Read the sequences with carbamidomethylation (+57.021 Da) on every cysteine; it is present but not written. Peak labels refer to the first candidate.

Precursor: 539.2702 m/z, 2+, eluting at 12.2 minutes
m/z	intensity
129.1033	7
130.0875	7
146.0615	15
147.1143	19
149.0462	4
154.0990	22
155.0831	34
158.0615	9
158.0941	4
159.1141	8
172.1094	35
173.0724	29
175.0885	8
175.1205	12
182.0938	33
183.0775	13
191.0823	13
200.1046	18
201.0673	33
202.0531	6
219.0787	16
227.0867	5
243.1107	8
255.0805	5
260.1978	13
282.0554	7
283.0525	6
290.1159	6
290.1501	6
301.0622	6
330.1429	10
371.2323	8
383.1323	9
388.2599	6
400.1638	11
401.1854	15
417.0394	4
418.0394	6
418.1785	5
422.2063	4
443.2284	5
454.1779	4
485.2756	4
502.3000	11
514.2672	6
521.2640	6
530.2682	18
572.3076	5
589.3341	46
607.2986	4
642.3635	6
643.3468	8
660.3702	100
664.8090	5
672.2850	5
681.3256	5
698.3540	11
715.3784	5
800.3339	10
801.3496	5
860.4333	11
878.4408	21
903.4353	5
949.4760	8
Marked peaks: 129.1033 (y1-18) | 130.0875 (y1-17) | 147.1143 (y1) | 172.1094 (a2) | 182.0938 (b2-18) | 183.0775 (b2-17) | 200.1046 (b2) | 243.1107 (internal-NQ) | 260.1978 (y2) | 290.1159 (internal-AW(+31.99)) | 330.1429 (internal-SNQ) | 371.2323 (y3-17) | 388.2599 (y3) | 400.1638 (b3-18) | 418.1785 (b3) | 443.2284 (internal-SNQL) | 485.2756 (y4-17) | 502.3000 (y4) | 530.2682 (prec-18^2) | 572.3076 (y5-17) | 589.3341 (y5) | 642.3635 (y6-18) | 643.3468 (y6-17) | 660.3702 (y6) | 672.2850 (b6-18) | 800.3339 (b7-18) | 860.4333 (y7-18) | 878.4408 (y7) | 949.4760 (y8)
Rank 1: QAW(+31.99)ASNQLK
Match probability: 0.90
Theoretical neutral mass: 1076.5251 Da
Error: +0.7 ppm
Matched intensity: 57%
Source protein: V-set and transmembrane domain-containing protein 2-like protein (VSTM2L, Q96N03)

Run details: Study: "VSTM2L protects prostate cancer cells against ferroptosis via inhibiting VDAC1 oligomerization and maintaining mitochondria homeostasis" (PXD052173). Organism(s): Homo sapiens. Sample conditions: strain: LNCaP; material: cells; health: prostate cancer; genotype: overexpression of 3xFlag-VSTM2L; treatment: anti-Flag pull-down of VSTM2L; extract: anti-Flag immunoprecipitate, gel bands. Digested with trypsin. Fragmentation: HCD; instrument: Q Exactive HF.